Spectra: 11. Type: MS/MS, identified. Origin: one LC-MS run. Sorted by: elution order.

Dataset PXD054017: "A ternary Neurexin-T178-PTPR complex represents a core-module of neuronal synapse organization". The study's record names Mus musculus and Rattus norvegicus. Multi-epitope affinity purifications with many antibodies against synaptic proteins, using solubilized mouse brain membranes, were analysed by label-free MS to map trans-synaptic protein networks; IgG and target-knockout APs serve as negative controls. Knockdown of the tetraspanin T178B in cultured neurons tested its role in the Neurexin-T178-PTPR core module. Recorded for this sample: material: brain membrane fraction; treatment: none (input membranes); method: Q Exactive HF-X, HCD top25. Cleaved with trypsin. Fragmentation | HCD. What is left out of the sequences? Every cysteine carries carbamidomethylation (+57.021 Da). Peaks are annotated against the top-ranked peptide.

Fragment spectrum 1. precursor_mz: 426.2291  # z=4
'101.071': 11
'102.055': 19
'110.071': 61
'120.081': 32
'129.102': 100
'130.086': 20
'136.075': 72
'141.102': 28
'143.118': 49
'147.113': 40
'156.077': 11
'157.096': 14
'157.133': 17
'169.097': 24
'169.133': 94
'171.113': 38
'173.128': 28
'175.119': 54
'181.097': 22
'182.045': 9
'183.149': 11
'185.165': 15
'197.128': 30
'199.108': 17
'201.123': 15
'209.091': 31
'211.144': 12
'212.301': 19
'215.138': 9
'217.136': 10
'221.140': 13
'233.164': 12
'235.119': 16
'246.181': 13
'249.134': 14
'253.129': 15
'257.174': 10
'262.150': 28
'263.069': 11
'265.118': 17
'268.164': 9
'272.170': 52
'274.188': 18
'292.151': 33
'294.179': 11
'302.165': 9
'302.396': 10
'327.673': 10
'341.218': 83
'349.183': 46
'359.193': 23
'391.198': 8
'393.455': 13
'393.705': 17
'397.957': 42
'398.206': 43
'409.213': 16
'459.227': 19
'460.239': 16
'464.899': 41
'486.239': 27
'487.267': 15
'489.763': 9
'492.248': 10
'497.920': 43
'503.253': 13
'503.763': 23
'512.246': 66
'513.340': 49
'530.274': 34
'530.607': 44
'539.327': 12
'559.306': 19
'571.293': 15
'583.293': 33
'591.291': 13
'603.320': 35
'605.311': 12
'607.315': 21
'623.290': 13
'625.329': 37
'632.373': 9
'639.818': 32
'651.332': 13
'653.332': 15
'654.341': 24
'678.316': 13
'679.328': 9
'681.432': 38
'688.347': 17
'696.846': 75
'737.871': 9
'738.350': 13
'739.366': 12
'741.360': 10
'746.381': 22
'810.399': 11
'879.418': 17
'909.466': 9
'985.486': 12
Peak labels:
110.071 → imm(H)
120.081 → imm(F)
175.119 → y1
183.149 → a2
211.144 → b2
262.150 → y2
292.151 → y5++
327.673 → y6++
349.183 → y3
397.957 → y14++++
398.206 → y14++++ isotope
464.899 → y12+++
486.239 → y4
497.920 → y13+++
530.274 → y14+++
530.607 → y14+++ isotope
571.293 → y10++
583.293 → y5
639.818 → y11++
654.341 → y6
696.846 → y12++
737.871 → y13-NH3++
741.360 → y7
746.381 → y13++
985.486 → y9
What it could be:
1) LPVNHRPFSAPHSSR | secure, 99%
Molecular formula: C75H116N26O20
Observed mass: 1700.887 Da
Order taken from the database: P7-F8

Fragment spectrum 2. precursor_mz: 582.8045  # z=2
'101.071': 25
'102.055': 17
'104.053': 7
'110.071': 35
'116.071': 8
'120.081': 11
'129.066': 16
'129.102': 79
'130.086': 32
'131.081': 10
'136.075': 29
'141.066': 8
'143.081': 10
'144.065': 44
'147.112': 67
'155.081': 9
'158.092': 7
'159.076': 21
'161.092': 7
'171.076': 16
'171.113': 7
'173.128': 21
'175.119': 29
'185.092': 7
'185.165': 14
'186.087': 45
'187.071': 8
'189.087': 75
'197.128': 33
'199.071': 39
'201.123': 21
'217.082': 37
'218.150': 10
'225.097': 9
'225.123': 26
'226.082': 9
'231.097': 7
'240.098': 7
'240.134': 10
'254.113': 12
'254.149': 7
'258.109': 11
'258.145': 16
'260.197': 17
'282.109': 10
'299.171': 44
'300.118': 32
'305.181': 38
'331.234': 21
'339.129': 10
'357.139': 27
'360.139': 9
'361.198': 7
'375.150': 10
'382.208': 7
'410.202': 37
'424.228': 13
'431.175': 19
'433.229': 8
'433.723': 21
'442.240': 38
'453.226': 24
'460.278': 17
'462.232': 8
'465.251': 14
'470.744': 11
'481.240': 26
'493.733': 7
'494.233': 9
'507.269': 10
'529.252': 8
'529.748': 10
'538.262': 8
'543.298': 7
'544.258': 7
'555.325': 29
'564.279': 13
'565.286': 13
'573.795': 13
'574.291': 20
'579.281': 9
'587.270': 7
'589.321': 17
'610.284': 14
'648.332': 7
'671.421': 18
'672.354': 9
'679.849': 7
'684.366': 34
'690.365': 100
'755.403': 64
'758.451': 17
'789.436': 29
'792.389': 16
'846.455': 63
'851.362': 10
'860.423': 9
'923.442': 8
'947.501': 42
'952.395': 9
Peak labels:
101.071 → imm(Q)
102.055 → imm(E)
110.071 → imm(H)
129.102 → y1-H2O
130.086 → y1-NH3
147.112 → y1
197.128 → a2
201.123 → y2-NH3
218.150 → y2
225.123 → b2
254.149 → a3
299.171 → internal-LGQ
305.181 → y3
382.208 → a4
410.202 → b4
424.228 → y4-H2O
433.229 → y8-H2O++
433.723 → y8-NH3++
442.240 → y4
462.232 → y9-NH3++
470.744 → y9++
481.240 → b5
555.325 → y5
573.795 → precursor-H2O++
574.291 → precursor-NH3++
610.284 → b6
684.366 → y6
755.403 → y7
860.423 → b8
What it could be:
1) [Gln->pyro-Glu]-QLGQAEIHSAK | secure, 99%
Molecular formula: C50H81N15O17
Observed mass: 1163.594 Da
Order taken from the database: Q1-L2, G3-Q4

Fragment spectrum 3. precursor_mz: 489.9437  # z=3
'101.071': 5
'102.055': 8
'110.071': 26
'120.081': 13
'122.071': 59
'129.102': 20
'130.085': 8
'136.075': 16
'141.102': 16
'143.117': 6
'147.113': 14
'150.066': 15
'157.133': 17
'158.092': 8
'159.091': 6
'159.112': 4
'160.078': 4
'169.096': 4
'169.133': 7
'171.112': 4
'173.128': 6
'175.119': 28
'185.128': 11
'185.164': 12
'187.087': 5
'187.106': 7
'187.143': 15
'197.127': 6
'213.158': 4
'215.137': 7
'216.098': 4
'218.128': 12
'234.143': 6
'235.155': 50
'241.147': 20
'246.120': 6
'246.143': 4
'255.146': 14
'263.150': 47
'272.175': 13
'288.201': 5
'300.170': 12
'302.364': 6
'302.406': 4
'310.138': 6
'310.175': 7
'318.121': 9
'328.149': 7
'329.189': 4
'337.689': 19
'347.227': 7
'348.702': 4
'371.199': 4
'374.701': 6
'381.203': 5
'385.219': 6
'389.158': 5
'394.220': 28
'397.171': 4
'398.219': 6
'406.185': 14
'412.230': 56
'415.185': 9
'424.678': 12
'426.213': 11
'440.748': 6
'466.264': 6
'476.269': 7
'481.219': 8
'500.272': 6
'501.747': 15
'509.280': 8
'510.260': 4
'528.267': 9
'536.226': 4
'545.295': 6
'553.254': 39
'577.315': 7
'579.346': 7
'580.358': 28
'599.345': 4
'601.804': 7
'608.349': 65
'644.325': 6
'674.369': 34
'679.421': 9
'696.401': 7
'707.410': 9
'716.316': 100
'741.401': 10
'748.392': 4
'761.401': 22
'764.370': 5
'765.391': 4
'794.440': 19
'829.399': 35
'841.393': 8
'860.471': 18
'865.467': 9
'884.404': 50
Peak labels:
102.055 → imm(E)
129.102 → y1-H2O
130.085 → y1-NH3
147.113 → y1
234.143 → y2
246.143 → b5-H2O++
255.146 → b5++
310.138 → internal-PTE-H2O
328.149 → internal-PTE
337.689 → y6++
347.227 → y3
381.203 → y7++
394.220 → b4-H2O
412.230 → b4
415.185 → internal-SPTE
476.269 → y4
509.280 → b5
528.267 → internal-PTELS
577.315 → y5
580.358 → a6
608.349 → b6
674.369 → y6
679.421 → a7
707.410 → b7
761.401 → y7
794.440 → b8
860.471 → y8
What it could be:
1) RAPSPVVSPTELSK | secure, 99%
Molecular formula: C64H110N18O21
Observed mass: 1466.809 Da
Order taken from the database: R1-S4

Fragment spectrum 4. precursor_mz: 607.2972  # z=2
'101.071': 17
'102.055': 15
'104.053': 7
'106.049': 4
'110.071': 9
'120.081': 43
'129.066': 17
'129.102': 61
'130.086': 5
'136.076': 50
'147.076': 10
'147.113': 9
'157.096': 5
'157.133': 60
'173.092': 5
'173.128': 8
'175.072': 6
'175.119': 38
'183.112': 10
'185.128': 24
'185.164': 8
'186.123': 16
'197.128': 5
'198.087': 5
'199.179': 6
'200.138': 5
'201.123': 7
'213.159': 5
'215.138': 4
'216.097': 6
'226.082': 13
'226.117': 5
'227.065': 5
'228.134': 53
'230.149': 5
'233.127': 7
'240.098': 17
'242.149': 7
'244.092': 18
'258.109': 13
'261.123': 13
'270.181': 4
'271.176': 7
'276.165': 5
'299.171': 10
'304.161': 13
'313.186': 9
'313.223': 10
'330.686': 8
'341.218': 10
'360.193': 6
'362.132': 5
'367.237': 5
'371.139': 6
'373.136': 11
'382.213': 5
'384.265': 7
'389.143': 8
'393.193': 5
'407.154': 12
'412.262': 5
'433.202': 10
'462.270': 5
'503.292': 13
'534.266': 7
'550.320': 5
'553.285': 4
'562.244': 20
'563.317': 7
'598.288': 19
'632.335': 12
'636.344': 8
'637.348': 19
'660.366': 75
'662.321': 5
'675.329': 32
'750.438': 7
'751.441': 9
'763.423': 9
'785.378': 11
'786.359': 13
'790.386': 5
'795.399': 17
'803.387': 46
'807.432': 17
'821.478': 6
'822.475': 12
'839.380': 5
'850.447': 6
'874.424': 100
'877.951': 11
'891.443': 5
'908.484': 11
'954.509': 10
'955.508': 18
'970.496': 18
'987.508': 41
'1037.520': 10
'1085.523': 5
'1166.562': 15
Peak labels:
101.071 → a1
120.081 → imm(F)
136.076 → imm(Y)
175.119 → y1
216.097 → a2
226.082 → b2-H2O
227.065 → b2-NH3
244.092 → b2
330.686 → y6++
389.143 → b3-H2O
407.154 → b3
462.270 → y4
563.317 → y5
598.288 → precursor-H2O++
660.366 → y6
807.432 → y7
970.496 → y8
1085.523 → y9
What it could be:
1) QDYFPTLSSR | secure, 99%
Molecular formula: C54H80N14O18
Observed mass: 1212.580 Da
Order taken from the database: L7-S9

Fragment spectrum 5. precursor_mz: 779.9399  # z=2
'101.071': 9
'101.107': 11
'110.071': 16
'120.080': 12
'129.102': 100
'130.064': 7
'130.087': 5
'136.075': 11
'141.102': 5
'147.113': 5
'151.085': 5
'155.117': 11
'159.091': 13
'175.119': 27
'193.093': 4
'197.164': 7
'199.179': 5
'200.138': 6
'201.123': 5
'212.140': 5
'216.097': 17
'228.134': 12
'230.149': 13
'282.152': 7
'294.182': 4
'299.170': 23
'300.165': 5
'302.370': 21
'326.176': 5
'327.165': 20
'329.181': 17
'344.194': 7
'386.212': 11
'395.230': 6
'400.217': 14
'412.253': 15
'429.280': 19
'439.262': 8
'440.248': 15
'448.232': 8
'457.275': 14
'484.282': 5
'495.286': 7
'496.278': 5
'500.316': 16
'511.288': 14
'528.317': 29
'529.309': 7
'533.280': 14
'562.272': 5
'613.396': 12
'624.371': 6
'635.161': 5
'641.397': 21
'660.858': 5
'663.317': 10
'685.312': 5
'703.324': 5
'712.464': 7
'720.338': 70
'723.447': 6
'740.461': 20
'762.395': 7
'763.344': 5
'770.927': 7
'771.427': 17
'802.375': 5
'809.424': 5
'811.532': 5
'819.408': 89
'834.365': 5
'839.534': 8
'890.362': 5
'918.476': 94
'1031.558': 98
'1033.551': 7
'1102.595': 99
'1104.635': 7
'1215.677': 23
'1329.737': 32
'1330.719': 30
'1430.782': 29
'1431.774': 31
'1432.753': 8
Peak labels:
101.107 → a1
159.091 → imm(W)
175.119 → y1
200.138 → internal-NL-CO
212.140 → b2-H2O
216.097 → internal-TN
228.134 → internal-NL
230.149 → b2
299.170 → internal-NLA
326.176 → b3-H2O
327.165 → b3-NH3
329.181 → internal-TNL
344.194 → b3
400.217 → internal-TNLA
412.253 → internal-NLAL
429.280 → a4
439.262 → b4-H2O
440.248 → b4-NH3
448.232 → y3
457.275 → b4
500.316 → a5
511.288 → b5-NH3
528.317 → b5
562.272 → y4
613.396 → a6
624.371 → b6-NH3
641.397 → b6
663.317 → y5
703.324 → y6-NH3
712.464 → a7
720.338 → y6
723.447 → b7-NH3
740.461 → b7
770.927 → precursor-H2O++
771.427 → precursor-NH3++
802.375 → y7-NH3
811.532 → a8
819.408 → y7
839.534 → b8
918.476 → y8
1031.558 → y9
1102.595 → y10
1215.677 → y11
1329.737 → y12
1330.719 → y12 isotope
1430.782 → y13
1431.774 → y13 isotope
1432.753 → y13 2nd isotope
What it could be:
1) KTNLALVVGTNSWR | secure, 99%
Molecular formula: C69H115N21O20
Observed mass: 1557.865 Da
Order taken from the database: S12-W13

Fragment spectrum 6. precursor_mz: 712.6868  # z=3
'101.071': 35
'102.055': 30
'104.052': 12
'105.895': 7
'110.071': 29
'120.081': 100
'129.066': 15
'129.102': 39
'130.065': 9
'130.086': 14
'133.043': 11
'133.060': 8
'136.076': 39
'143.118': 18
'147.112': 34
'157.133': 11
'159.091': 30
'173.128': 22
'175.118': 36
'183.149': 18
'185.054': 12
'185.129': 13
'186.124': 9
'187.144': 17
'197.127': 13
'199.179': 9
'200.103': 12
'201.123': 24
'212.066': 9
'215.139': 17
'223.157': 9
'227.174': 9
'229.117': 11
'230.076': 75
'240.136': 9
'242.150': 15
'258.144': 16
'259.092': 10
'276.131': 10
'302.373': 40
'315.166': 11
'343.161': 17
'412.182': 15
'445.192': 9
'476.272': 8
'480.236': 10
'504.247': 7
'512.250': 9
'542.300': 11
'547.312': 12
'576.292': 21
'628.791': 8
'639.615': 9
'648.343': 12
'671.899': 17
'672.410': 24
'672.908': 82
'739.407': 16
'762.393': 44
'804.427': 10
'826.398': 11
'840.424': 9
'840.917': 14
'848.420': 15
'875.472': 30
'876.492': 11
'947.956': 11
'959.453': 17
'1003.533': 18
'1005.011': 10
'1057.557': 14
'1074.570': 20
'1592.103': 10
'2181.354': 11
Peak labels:
101.071 → imm(Q)
102.055 → imm(E)
120.081 → imm(F)
129.102 → y1-H2O
130.065 → y2-NH3++
130.086 → y1-NH3
147.112 → y1
186.124 → y3-H2O++
212.066 → b2-H2O
230.076 → b2
258.144 → y2-H2O
315.166 → a3
343.161 → b3
412.182 → b4-H2O
445.192 → internal-SVEE
476.272 → y4
547.312 → y5
648.343 → y6
762.393 → y7
875.472 → y8
1003.533 → y9
1057.557 → y10-NH3
1074.570 → y10
What it could be:
1) DNISVEEFQAQINTASLEK | secure, 99%
Molecular formula: C91H146N24O35
Observed mass: 2135.039 Da
Order taken from the database: D1-N2, S4-Q9, S16-E18

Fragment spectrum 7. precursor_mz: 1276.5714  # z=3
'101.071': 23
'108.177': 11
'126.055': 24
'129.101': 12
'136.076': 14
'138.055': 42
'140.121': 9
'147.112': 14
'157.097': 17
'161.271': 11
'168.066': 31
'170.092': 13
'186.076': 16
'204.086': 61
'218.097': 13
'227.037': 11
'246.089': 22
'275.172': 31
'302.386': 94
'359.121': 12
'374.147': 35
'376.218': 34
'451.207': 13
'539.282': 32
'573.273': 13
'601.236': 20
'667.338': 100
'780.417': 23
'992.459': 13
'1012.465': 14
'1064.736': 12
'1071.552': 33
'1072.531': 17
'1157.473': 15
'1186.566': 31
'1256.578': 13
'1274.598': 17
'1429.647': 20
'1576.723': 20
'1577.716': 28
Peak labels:
101.071 → imm(Q)
129.101 → y1-H2O
136.076 → imm(Y)
147.112 → y1
218.097 → a2
246.089 → b2
275.172 → y3
359.121 → internal-NED
374.147 → b3
376.218 → y4
539.282 → y5
601.236 → internal-PTESAD
667.338 → y7
780.417 → y8
1071.552 → y11
1157.473 → b11-NH3
1186.566 → y12
1429.647 → y14
1576.723 → y15
1577.716 → y15 isotope
What it could be:
1) NMQPTESADSLVEYGEGDQSIFNEDGSFIGAYTGAK | probable, 90%
Molecular formula: C164H243N41O63S
Observed mass: 3826.692 Da
Order taken from the database: N1-M2, P4-I21, N23-E24, G26-F28, G30-A31, G34-A35

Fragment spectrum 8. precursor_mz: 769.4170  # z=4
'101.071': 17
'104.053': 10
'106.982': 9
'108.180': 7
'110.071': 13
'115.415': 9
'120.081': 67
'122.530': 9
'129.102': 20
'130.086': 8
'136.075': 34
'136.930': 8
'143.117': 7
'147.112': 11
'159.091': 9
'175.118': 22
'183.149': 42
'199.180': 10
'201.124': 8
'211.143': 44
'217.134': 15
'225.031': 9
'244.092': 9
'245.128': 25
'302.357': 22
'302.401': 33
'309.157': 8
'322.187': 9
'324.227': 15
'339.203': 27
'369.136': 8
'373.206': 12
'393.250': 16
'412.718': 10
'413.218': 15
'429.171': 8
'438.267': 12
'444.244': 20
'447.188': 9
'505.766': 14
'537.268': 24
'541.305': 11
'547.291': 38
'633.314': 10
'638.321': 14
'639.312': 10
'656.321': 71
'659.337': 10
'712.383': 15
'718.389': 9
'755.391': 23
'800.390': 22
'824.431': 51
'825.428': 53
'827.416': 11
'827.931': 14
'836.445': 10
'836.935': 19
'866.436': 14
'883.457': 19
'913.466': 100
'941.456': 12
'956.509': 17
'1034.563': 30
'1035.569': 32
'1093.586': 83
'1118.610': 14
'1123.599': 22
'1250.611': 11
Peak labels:
101.071 → imm(Q)
120.081 → imm(F)
129.102 → y1-H2O
130.086 → y1-NH3
147.112 → y1
324.227 → internal-IPL
339.203 → internal-PLQ
373.206 → y3
438.267 → internal-PLQV
444.244 → y4
447.188 → internal-SDPF
505.766 → b11++
541.305 → b6
547.291 → y10++
638.321 → b7-H2O
639.312 → b7-NH3
656.321 → b7
755.391 → y7
800.390 → b9
866.436 → y8-NH3
883.457 → y8
913.466 → b10
1093.586 → y10
1123.599 → b12
What it could be:
1) KGGQAVDSGIPLLSVSDPFIPLQVPDAPEK | probable, 90%
Molecular formula: C139H224N34O44
Observed mass: 3073.639 Da
Order taken from the database: K1-V6, S8-G9, L13-I20, P21-L22, V24-D26, P28-E29

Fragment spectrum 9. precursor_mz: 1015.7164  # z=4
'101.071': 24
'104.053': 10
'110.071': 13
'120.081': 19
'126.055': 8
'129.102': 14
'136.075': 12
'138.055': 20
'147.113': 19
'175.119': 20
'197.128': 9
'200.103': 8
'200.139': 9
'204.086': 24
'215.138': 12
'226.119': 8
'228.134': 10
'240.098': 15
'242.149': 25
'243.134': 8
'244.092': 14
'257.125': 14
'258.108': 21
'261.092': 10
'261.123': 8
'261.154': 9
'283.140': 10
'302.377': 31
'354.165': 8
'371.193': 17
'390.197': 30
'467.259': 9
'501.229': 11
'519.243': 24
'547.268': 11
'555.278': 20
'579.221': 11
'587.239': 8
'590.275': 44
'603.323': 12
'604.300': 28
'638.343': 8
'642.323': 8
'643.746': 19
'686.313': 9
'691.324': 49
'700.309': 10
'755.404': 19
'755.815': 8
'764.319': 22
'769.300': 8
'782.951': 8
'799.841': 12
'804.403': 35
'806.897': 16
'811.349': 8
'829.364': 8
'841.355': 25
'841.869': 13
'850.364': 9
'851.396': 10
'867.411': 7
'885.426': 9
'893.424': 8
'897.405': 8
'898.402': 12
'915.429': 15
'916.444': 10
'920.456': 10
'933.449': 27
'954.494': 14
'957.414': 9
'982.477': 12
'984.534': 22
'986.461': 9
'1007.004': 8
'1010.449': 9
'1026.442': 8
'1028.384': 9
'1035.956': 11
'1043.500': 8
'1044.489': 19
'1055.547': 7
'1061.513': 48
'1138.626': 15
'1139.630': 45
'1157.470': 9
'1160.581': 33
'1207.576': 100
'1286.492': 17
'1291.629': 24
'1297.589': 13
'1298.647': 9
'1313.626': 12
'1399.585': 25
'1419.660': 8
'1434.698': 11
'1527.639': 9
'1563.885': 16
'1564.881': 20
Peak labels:
101.071 → imm(Q)
104.053 → imm(M)
110.071 → imm(H)
129.102 → y1-H2O
147.113 → y1
197.128 → internal-TL-H2O
200.103 → internal-QA
200.139 → internal-VQ-CO
215.138 → internal-TL
228.134 → internal-VQ
240.098 → internal-QE-H2O
242.149 → internal-LQ
243.134 → internal-EL
244.092 → internal-EN
258.108 → internal-QE
261.092 → b2
371.193 → internal-ELQ
390.197 → y3
501.229 → y4-H2O
519.243 → y4
579.221 → b10++
590.275 → y5
643.746 → b11++
691.324 → y6
700.309 → b12++
755.815 → b13-NH3++
764.319 → b13++
769.300 → b6
799.841 → b14++
804.403 → y7
841.355 → b15-H2O++
841.869 → b15-NH3++
850.364 → b15++
898.402 → b16-NH3++
915.429 → y8-H2O
916.444 → y8-NH3
933.449 → y8
1026.442 → b18-H2O++
1028.384 → b9
1043.500 → y9-H2O
1044.489 → y9-NH3
1061.513 → y9
1157.470 → b10
1160.581 → y10
1286.492 → b11
1291.629 → y11
1399.585 → b12
1419.660 → y12
1527.639 → b13
What it could be:
1) MEENQHSTAEELQATLQELSDQQQMVQELTAENEK | secure, 99%
Molecular formula: C165H267N47O68S2
Observed mass: 4058.836 Da
Order taken from the database: M1-E2, E3-H6, S7-A9, L16-Q23, N33-E34
Further peaks fit a co-eluting peptide: AGQPLPLTLPPELVPPSFR (2+), giving y1 175.119, b3 257.125, b5 467.259, y5 603.323, y10 1138.626

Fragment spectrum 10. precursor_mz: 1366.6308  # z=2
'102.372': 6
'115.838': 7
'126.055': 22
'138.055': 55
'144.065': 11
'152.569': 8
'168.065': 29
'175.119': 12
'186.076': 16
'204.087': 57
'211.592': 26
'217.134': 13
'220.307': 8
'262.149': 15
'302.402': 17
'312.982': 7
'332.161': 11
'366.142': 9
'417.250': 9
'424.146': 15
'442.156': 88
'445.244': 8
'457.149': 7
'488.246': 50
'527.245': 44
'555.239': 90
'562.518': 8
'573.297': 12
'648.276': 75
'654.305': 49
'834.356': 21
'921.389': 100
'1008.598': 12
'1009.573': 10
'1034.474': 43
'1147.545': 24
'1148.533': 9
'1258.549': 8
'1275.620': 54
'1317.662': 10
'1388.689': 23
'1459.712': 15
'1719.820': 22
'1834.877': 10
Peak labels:
175.119 → y1
262.149 → y2
332.161 → internal-PYA
424.146 → b4-H2O
442.156 → b4
445.244 → internal-PYAI
457.149 → internal-DEDP
488.246 → y4
527.245 → a5
555.239 → b5
573.297 → internal-PYAIQ
648.276 → y5
654.305 → b6
834.356 → y6
921.389 → y7
1034.474 → y8
1147.545 → y9
1148.533 → y9 isotope
1275.620 → y10
1388.689 → y11
1459.712 → y12
1719.820 → y14
1834.877 → y15
What it could be:
1) [Gln->pyro-Glu]-QNTDIVDEDPYAIQIISWCPESR | secure, 99%
Molecular formula: C119H178N30O42S
Observed mass: 2731.247 Da
Order taken from the database: Q1-D4, D7-E8, P10-Y11, P20-E21

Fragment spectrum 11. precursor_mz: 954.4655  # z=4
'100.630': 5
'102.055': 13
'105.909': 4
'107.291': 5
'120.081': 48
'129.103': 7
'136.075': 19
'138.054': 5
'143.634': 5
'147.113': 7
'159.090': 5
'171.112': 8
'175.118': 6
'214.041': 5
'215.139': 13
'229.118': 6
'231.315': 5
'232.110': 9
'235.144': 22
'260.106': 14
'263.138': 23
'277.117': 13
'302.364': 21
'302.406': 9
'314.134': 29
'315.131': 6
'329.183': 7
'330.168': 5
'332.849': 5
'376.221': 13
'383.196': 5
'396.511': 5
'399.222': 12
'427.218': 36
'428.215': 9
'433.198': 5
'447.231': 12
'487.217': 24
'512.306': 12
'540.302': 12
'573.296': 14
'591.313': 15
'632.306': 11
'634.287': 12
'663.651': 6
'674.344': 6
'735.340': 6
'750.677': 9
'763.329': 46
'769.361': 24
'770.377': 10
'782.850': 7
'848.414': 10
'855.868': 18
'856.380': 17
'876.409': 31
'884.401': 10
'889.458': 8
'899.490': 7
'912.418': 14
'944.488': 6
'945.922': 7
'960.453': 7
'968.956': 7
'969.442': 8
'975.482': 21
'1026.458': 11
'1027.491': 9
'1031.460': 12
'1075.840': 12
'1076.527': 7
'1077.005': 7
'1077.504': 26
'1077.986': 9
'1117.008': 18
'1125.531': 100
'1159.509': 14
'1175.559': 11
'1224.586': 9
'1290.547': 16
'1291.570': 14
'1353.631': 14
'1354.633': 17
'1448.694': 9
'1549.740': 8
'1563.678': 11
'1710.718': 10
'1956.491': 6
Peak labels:
102.055 → imm(E)
120.081 → imm(F)
136.075 → imm(Y)
175.118 → y1
215.139 → internal-IT
229.118 → internal-DL
232.110 → internal-MQ-CO
235.144 → a2
260.106 → internal-MQ
263.138 → b2
277.117 → internal-EF
314.134 → internal-PTD
329.183 → internal-ITN
330.168 → internal-TDL
376.221 → b3
427.218 → internal-PTDL
428.215 → internal-PTDL isotope
447.231 → y4
487.217 → internal-PPYE
540.302 → internal-PTDLI
573.296 → b5-H2O
591.313 → b5
632.306 → y6
634.287 → internal-PPYEF
750.677 → y19+++
763.329 → internal-PPYEFE
769.361 → y7
770.377 → y7 isotope
855.868 → y14++
856.380 → y14++ isotope
884.401 → y8
912.418 → y15++
960.453 → y16-NH3++
968.956 → y16++
969.442 → y16++ isotope
1026.458 → y17++
1031.460 → y9
1077.005 → y18++
1077.504 → b9
1117.008 → y19-NH3++
1125.531 → y19++
1159.509 → y10
1224.586 → b10
1290.547 → y11
1291.570 → y11 isotope
1353.631 → b11
1354.633 → b11 isotope
1448.694 → b12-H2O
1563.678 → y13
1710.718 → y14
What it could be:
1) YVITNPPYEFELVPTDLIFCLMQFDHNAGQSR | secure, 99%
Molecular formula: C174H256N42O51S2
Observed mass: 3813.833 Da
Order taken from the database: Y1-V2, T4-N5, P6-E9, L12-V13, C20-L21, N27-A28, G29-S31